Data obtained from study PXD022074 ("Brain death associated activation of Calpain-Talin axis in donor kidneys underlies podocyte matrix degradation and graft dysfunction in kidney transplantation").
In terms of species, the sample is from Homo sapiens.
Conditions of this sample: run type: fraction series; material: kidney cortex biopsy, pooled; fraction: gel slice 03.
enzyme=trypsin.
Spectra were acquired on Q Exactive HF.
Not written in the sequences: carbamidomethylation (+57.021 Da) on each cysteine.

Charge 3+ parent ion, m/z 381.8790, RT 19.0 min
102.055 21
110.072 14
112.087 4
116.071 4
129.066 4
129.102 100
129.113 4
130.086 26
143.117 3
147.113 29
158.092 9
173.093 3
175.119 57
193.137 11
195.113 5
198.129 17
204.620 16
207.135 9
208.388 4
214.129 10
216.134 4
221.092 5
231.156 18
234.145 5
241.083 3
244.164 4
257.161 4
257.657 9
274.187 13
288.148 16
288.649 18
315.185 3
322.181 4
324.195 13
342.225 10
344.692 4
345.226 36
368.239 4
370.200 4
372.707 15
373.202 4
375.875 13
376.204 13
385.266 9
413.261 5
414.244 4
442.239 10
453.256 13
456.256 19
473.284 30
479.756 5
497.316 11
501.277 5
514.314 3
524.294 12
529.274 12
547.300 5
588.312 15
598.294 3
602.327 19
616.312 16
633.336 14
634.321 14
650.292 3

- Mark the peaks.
  175.119 [y1+]; 274.187 [y2+]; 345.226 [y3+]; 473.284 [y4+]; 602.327 [y5+]; 214.129 [b2+]; 342.225 [b3+]; 413.261 [b4+]; 207.135 [b4++]; 158.092 [y1-NH3+]; 257.161 [y2-NH3+]; 456.256 [y4-NH3+]; 198.129 [b4-H2O++]; 524.294 [b5-H2O+]; 129.113 [a1+]; 385.266 [a4+]; 375.875 [prec-H2O+++]; 376.204 [prec-NH3+++]; 102.055 [imm(E)]; 112.087 [imm(R-NH3)]

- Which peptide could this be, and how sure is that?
  RGKAEEQAVR, 99%

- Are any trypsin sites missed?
  2 altogether: after R1 and K3.